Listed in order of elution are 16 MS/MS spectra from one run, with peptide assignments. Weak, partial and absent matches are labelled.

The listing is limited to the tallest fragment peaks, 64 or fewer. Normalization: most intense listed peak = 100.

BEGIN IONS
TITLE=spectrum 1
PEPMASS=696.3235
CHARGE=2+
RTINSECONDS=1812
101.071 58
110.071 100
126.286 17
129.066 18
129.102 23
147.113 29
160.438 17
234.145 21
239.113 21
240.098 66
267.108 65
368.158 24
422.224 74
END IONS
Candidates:
* QQQQDNEVSTSK [high]
Peak assignments:
ion	m/z
y4	422.224
b2-NH3	240.098
a1	101.071
y1	147.113
b3-NH3	368.158
y1-H2O	129.102
y2	234.145
b2-H2O	239.113

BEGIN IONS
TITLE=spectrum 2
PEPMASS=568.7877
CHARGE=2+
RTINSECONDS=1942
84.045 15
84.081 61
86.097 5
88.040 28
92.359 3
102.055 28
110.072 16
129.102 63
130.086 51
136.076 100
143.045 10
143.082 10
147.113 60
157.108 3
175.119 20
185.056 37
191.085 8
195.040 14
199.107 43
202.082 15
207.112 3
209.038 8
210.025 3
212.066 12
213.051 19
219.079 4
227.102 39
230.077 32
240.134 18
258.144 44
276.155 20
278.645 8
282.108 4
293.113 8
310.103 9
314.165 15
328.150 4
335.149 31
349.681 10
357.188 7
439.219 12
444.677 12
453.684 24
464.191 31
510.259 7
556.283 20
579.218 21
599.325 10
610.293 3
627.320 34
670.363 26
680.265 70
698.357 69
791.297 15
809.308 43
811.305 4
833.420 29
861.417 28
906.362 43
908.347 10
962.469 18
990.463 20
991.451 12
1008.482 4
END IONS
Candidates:
* RAEAQAAYEK [very high]
Peak assignments:
ion	m/z
immonium Y	136.076
b7	698.357
y1-H2O	129.102
immonium K-NH3	84.081
y1	147.113
y1-NH3	130.086
y2-H2O	258.144
b6	627.320
a8	833.420
b8	861.417
immonium E	102.055
a7	670.363
b5	556.283
y2	276.155
b9	990.463
a9	962.469
immonium E-H2O	84.045
b6++	314.165
y3	439.219
b7++	349.681
a6	599.325
b5++	278.645
b3	357.188
y4	510.259
b6-NH3	610.293
Apparently also in the isolation window: DNPETDEC(cam)R (2+), giving y1 175.119, b2 230.077, y2 335.149, y3 464.191, y4 579.218, y5 680.265, y6 809.308, y7 906.362

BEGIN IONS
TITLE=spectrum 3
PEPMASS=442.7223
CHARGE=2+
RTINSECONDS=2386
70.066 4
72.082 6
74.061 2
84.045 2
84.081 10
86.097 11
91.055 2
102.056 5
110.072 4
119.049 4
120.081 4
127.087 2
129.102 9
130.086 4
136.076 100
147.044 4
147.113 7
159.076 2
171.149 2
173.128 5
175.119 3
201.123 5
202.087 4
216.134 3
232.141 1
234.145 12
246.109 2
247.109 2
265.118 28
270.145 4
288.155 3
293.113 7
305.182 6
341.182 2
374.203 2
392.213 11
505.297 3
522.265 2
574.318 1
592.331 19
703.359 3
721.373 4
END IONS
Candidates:
* YESLSASK [very high]
Peak assignments:
ion	m/z
immonium Y	136.076
a2	265.118
y6	592.331
y2	234.145
y4	392.213
immonium L/I	86.097
immonium K-NH3	84.081
y1-H2O	129.102
b2	293.113
y1	147.113
y3	305.182
internal SL-CO	173.128
immonium E	102.056
internal SL	201.123
y7	721.373
y1-NH3	130.086
y2-H2O	216.134
y5	505.297
y7-H2O	703.359
y3-NH3	288.155
immonium E-H2O	84.045
internal SA	159.076
y4-H2O	374.203
internal SAS	246.109
y6-H2O	574.318

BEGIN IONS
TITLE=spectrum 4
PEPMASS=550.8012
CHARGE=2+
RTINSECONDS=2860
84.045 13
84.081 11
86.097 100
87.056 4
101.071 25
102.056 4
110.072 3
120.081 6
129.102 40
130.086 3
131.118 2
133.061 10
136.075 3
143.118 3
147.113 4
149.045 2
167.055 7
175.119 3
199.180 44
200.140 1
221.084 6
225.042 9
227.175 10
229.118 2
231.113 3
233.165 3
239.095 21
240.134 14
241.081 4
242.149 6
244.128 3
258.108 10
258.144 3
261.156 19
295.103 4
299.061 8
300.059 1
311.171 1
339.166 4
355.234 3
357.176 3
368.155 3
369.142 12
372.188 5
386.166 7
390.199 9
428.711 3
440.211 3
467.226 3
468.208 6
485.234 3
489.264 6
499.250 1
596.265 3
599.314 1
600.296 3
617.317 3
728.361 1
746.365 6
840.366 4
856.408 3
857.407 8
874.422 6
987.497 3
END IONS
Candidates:
* LLAGGEGLDQK [high]
* LLAGEGGLDQK [very low]
The order of two neighbouring residues is in doubt.
Peak assignments, taking the likeliest candidate:
ion	m/z
immonium L/I	86.097
a2	199.180
y1-H2O	129.102
immonium Q	101.071
immonium E-H2O	84.045
immonium K-NH3	84.081
b2	227.175
y3	390.199
y9-NH3	857.407
y9	874.422
y7	746.365
internal LAG	242.149
y3-H2O	372.188
immonium E	102.056
y1	147.113
b4	355.234
y2-NH3	258.144
y9-H2O++	428.711
y1-NH3	130.086
y9-H2O	856.408
y10	987.497
internal LDQ	357.176
internal LD	229.118
y7-H2O	728.361

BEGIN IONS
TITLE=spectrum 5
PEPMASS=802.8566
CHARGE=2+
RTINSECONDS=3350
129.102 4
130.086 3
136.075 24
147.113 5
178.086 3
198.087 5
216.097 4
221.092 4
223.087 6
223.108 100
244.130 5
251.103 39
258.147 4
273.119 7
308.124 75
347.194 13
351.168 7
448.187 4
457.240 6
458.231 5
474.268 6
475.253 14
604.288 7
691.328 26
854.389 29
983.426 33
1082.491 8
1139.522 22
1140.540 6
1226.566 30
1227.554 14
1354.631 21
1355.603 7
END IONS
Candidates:
* SYGASGVEYSEQAEK [very high]
Peak assignments:
ion	m/z
a2	223.108
b3	308.124
b2	251.103
y8	983.426
y11	1226.566
y7	854.389
y6	691.328
immonium Y	136.075
y10	1139.522
y13	1354.631
y4	475.253
y3	347.194
y9	1082.491
y5	604.288
internal GASG	273.119
y4-H2O	457.240
internal GAS-H2O	198.087
y4-NH3	458.231
y1	147.113
internal SGV	244.130
b5-H2O	448.187
y2-H2O	258.147
y1-H2O	129.102
internal GAS	216.097
internal YG	221.092
y1-NH3	130.086

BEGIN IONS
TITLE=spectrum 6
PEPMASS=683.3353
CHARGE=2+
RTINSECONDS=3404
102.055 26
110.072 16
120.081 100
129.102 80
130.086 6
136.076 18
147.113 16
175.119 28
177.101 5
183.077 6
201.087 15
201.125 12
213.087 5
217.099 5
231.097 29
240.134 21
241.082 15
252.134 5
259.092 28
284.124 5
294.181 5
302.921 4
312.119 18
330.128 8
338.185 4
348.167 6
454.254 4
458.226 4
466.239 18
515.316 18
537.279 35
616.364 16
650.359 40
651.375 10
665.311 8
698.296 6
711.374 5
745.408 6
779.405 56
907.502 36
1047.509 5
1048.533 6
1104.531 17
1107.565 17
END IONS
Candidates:
* EEAEKEIAQYR [very high]
Peak assignments:
ion	m/z
y6	779.405
y5	650.359
y7	907.502
y4	537.279
a2	231.097
b2	259.092
y1	175.119
a1	102.055
immonium Y	136.076
y3	466.239
b3-H2O	312.119
y9	1107.565
internal EA	201.087
b2-H2O	241.082
b3	330.128
b6-H2O	698.296
internal EA-H2O	183.077
y7++	454.254
internal EAEK	458.226
y2	338.185

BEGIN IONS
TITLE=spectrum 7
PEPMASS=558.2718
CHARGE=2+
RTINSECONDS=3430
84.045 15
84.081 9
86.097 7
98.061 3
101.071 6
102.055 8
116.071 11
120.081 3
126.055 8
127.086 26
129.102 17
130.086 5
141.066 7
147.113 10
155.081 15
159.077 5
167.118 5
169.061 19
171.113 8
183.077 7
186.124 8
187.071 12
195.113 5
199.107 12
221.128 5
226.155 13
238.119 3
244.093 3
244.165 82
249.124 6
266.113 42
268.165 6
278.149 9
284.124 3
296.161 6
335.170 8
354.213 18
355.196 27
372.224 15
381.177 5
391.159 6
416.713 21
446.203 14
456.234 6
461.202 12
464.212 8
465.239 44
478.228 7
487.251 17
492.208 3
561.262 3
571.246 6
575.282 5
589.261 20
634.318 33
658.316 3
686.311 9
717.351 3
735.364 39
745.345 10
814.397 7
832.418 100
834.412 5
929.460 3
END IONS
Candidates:
* EGPPTFDQPK [very high]
Peak assignments:
ion	m/z
y7	832.418
y2	244.165
y8++	465.239
b3-H2O	266.113
y6	735.364
y5	634.318
y3-NH3	355.196
internal GP-CO	127.086
y7++	416.713
internal PTFDQ	589.261
b2-H2O	169.061
y3-H2O	354.213
y4	487.251
y1-H2O	129.102
immonium E-H2O	84.045
internal GP	155.081
y3	372.224
y2-H2O	226.155
internal PT	199.107
internal PTFD	461.202
b2	187.071
y1	147.113
immonium K-NH3	84.081
internal PPTFDQ	686.311
internal PPT-H2O	278.149
internal PT-CO	171.113
a1	102.055
b5-H2O	464.212
internal TF	249.124
internal PPT	296.161
immonium Q	101.071
internal FDQ	391.159
y8-H2O++	456.234
y1-NH3	130.086
internal PP	195.113
internal PP-CO	167.118
a2	159.077
internal TF-CO	221.128
b4	381.177
immonium F	120.081
y6-H2O	717.351
internal TFDQ	492.208
b3	284.124
internal DQ	244.093

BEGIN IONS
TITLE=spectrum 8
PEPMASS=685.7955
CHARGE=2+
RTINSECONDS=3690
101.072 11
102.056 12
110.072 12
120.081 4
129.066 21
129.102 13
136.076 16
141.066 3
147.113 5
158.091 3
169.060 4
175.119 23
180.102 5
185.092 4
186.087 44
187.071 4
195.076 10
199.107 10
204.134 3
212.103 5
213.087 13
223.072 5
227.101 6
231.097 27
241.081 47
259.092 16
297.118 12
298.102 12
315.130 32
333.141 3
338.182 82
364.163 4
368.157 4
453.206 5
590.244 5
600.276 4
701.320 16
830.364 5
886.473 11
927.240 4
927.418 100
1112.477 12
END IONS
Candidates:
* EEGQPETFDYR [very high]
Peak assignments:
ion	m/z
y7	927.418
y2	338.182
b2-H2O	241.081
internal GQ	186.087
internal EGQ	315.130
a2	231.097
y1	175.119
b2	259.092
y5	701.320
immonium Y	136.076
b3-H2O	298.102
a1	102.056
internal EGQ-H2O	297.118
immonium Q	101.072
internal PE-CO	199.107
internal PE	227.101
y3	453.206
y6	830.364
internal PETFD	590.244
y4	600.276
internal EG-H2O	169.060
internal EG	187.071
immonium F	120.081
y1-NH3	158.091

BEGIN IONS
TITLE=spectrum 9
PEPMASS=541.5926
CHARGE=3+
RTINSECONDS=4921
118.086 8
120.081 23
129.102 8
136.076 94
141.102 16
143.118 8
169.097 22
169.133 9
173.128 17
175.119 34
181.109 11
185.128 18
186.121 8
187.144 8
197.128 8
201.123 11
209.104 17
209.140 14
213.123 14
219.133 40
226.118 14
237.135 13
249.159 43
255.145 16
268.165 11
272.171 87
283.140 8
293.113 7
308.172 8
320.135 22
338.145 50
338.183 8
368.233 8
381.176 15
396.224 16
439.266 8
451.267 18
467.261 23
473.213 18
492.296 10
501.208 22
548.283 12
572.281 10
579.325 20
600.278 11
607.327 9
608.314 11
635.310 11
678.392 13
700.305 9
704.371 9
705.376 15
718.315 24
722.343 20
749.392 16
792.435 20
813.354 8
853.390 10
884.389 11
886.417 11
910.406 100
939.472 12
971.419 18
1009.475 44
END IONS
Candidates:
* IYEAHVGMSSFEPR [very high]
Peak assignments:
ion	m/z
y8	910.406
immonium Y	136.076
y2	272.171
internal EAH	338.145
y9	1009.475
a2	249.159
y1	175.119
immonium F	120.081
internal YEAH	501.208
internal EAH-H2O	320.135
y6	722.343
internal AH	209.104
y2-NH3	255.145
internal HV-CO	209.140
internal HV	237.135
y4	548.283
y5	635.310
internal AH-CO	181.109
y11-H2O++	600.278
y7	853.390
internal AHV	308.172
internal YE	293.113
Apparently also in the isolation window: APVAGAPQGLTV (2+), giving y1 118.086, b2 169.097, y2 219.133, b3 268.165, b5 396.224, b6 467.261, b9 749.392

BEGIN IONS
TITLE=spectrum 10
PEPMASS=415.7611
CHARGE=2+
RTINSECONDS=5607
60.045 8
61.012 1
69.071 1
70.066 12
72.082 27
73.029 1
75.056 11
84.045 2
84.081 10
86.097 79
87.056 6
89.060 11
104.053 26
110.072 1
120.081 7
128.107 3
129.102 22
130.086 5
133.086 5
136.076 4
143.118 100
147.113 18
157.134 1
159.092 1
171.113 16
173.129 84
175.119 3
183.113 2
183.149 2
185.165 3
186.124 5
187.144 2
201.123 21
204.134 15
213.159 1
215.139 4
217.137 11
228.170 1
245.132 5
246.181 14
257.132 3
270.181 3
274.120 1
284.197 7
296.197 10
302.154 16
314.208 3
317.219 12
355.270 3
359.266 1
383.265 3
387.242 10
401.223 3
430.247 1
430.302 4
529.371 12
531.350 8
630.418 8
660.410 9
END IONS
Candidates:
* GIMLGLVK [low]
* GLMIGIVK [low]
These differ only by I and L, which have the same mass.
Peak assignments, taking the likeliest candidate:
ion	m/z
a2	143.118
immonium L/I	86.097
immonium V	72.082
immonium M	104.053
y1-H2O	129.102
y1	147.113
b3	302.154
b2	171.113
y2	246.181
y5	529.371
internal IM-CO	217.137
immonium K-NH3	84.081
y6	660.410
internal LGL	284.197
internal IM	245.132
y1-NH3	130.086
internal LV-CO	185.165
internal LGLV	383.265
internal GLV	270.181
internal LV	213.159
y2-H2O	228.170
y3	359.266

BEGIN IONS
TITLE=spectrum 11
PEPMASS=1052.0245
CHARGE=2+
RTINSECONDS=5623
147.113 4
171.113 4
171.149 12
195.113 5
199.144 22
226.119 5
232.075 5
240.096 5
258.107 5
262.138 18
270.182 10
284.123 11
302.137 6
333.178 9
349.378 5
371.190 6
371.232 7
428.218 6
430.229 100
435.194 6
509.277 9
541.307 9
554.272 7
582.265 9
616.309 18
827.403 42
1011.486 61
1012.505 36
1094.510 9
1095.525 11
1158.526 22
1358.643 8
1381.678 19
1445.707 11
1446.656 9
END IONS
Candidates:
* VVATSSISSIM(ox)PSPNWPADK [very high]
Peak assignments:
ion	m/z
y4	430.229
y9	1011.486
y7	827.403
y10	1158.526
b2	199.144
y13-CH4SO	1381.678
y5	616.309
y2	262.138
a2	171.149
internal PAD	284.123
b3	270.182
internal PSPNW	582.265
y3	333.178
y12	1358.643
b4	371.232
internal SSIM(ox)	435.194
y1	147.113
internal VA	171.113

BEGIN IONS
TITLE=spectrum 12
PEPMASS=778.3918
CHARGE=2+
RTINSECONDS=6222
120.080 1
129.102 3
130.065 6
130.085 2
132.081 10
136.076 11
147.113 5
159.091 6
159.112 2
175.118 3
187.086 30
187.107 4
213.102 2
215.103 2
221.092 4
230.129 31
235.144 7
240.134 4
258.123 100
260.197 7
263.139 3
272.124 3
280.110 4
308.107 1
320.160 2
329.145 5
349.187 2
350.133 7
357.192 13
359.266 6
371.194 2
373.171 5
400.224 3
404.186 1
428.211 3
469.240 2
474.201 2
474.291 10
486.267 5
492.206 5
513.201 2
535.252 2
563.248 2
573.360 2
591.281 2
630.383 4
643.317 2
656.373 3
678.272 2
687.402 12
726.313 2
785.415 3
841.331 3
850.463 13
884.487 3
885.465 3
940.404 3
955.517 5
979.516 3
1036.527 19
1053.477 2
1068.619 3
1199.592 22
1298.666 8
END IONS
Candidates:
* AWVYGEYGGVDVLK [very high]
Peak assignments:
ion	m/z
b2	258.123
a2	230.129
y11	1199.592
y10	1036.527
b3	357.192
y8	850.463
y7	687.402
immonium Y	136.076
y4	474.291
y12	1298.666
y2	260.197
internal VY-CO	235.144
internal YGE	350.133
y3	359.266
immonium W	159.091
internal GGVD	329.145
y1	147.113
internal YG	221.092
y6	630.383
internal VD-CO	187.107
y1-H2O	129.102
y9	979.516
internal GVD	272.124
internal VY	263.139
internal GVDV	371.194
y5	573.360
internal VYG	320.160
y1-NH3	130.085
internal VD	215.103
internal YGEY	513.201

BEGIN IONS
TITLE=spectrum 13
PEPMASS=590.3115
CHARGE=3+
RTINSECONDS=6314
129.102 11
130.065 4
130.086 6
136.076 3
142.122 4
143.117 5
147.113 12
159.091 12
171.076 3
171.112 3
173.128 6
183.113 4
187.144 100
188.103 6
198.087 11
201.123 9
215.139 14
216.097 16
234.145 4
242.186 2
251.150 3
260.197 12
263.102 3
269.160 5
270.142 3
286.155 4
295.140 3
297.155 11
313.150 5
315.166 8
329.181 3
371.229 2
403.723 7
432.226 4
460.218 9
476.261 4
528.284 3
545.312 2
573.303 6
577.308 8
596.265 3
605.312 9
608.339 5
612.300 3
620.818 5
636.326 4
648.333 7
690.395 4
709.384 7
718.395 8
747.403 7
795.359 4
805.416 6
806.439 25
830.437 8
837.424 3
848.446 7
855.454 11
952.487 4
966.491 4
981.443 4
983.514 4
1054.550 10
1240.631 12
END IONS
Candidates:
* TLNTVWAQHLSEELK [very high]
Peak assignments:
ion	m/z
a2	187.144
internal NT	216.097
b2	215.139
immonium W	159.091
y10	1240.631
y2	260.197
y1	147.113
internal NTV-H2O	297.155
y1-H2O	129.102
y7	855.454
internal NT-H2O	198.087
y9	1054.550
y5	605.312
internal TV	201.123
y6	718.395
internal NTV	315.166
y1-NH3	130.086
internal NT-CO	188.103
internal TV-CO	173.128
y10++	620.818
internal TV-H2O	183.113
y8-NH3	966.491
internal VW	286.155
y8	983.514
b3	329.181
y10-NH3++	612.300
internal HL	251.150
y3-H2O	371.229
Apparently also in the isolation window: KLYEGGVTLPTNFLSK (3+), giving y2 234.145, b2 242.186, y5 608.339, b6 648.333, y6 709.384, b7 747.403, y7 806.439, b8 848.446

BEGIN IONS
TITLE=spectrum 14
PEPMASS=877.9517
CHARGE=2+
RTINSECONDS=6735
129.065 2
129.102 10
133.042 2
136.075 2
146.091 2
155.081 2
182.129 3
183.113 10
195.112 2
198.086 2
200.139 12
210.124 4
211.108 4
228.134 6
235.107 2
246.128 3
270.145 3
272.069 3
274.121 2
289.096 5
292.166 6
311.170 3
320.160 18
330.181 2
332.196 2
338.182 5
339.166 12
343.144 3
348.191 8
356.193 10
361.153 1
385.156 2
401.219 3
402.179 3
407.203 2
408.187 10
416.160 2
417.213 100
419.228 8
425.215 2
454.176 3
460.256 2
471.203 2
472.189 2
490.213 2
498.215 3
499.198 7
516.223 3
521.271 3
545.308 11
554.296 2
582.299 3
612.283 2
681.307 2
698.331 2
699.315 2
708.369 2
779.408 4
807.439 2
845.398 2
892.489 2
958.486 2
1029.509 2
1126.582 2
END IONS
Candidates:
* QVQC(cam)ISFIAYKPPGF [very high]
Peak assignments:
ion	m/z
y4	417.213
y3	320.160
a2	200.139
b3-NH3	339.166
y5	545.308
b3	356.193
internal SFIA	419.228
internal ISF	348.191
b4-NH3	499.198
b2	228.134
internal YK	292.166
b3-H2O	338.182
internal QC(cam)	289.096
y7	779.408
b2-H2O	210.124
b2-NH3	211.108
b4-H2O	498.215
internal C(cam)I-CO	246.128
internal C(cam)IS-H2O	343.144
internal QC(cam)I	402.179
b4	516.223
y6	708.369
internal PG	155.081
b8-H2O	958.486
b9-H2O	1029.509
internal FIA	332.196
y8	892.489
immonium Y	136.075
immonium C(cam)	133.042
internal SF	235.107
b7-H2O	845.398
b5-NH3	612.283
internal ISF-H2O	330.181
b6-H2O	698.331
internal AYKP	460.256
b6-NH3	699.315
internal C(cam)I	274.121
y10	1126.582
internal PP	195.112
internal C(cam)IS	361.153

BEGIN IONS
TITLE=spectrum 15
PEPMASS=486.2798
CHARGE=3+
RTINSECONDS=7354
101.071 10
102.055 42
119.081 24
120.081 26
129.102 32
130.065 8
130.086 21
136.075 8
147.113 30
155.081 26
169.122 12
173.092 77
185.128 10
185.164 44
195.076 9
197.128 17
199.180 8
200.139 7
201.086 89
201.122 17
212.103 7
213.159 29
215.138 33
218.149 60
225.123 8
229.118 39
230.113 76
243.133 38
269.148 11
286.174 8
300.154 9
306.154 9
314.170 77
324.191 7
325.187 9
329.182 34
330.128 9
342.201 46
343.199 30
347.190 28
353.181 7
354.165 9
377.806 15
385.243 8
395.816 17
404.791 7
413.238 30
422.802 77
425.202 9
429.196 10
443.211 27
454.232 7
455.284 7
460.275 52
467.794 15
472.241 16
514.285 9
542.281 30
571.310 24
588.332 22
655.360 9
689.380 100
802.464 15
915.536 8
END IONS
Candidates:
* AEIVELITQLEAK [very high]
Peak assignments:
ion	m/z
y6	689.380
b2	201.086
b3	314.170
a2	173.092
internal TQ	230.113
y2	218.149
y4	460.275
internal EIV	342.201
internal IV-CO	185.164
immonium E	102.055
internal VE	229.118
internal EI	243.133
y3-H2O	329.182
internal IT	215.138
y1-H2O	129.102
b4	413.238
internal ITQ	343.199
b5	542.281
y1	147.113
internal IV	213.159
y3	347.190
y5-NH3	571.310
y5	588.332
y1-NH3	130.086
internal IT-H2O	197.128
y2-NH3	201.122
internal TQLE	472.241
y7	802.464
immonium Q	101.071
internal ITQ-H2O	325.187
y9-NH3++	514.285
b6	655.360
internal EI-H2O	225.123
a3	286.174
a4	385.243
internal IVEL	455.284
internal TQ-H2O	212.103
internal EIV-H2O	324.191
y2-H2O	200.139

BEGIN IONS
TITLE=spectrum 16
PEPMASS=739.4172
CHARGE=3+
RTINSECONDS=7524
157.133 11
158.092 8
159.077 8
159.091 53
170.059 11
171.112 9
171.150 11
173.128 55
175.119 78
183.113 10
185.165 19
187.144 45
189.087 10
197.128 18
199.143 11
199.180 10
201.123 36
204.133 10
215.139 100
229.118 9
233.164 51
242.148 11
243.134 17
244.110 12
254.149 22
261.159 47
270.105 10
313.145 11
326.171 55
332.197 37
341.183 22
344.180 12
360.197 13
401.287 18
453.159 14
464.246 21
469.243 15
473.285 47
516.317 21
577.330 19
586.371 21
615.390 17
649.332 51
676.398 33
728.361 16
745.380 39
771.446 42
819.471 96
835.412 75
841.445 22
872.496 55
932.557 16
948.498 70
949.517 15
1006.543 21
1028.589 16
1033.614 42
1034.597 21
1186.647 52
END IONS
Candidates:
* LFAVGTGASLIGTGVTNALINAR [high]
Peak assignments:
ion	m/z
y1	175.119
y8	872.496
y12	1186.647
a2	233.164
y4	473.285
b2	261.159
y7	771.446
b3	332.197
y5	586.371
y10	1028.589
y3	360.197
y1-NH3	158.092

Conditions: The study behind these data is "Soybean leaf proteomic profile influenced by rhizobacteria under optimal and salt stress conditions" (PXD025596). The origin of the sample is Glycine max. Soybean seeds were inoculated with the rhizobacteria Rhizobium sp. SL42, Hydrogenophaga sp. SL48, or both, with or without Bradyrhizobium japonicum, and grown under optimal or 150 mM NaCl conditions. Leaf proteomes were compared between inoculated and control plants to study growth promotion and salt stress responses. Sample conditions: material: leaf; setting: growth chamber, vermiculite; time: 28 days after planting. Digestion enzyme: trypsin. Acquisition was done on Q Exactive HF.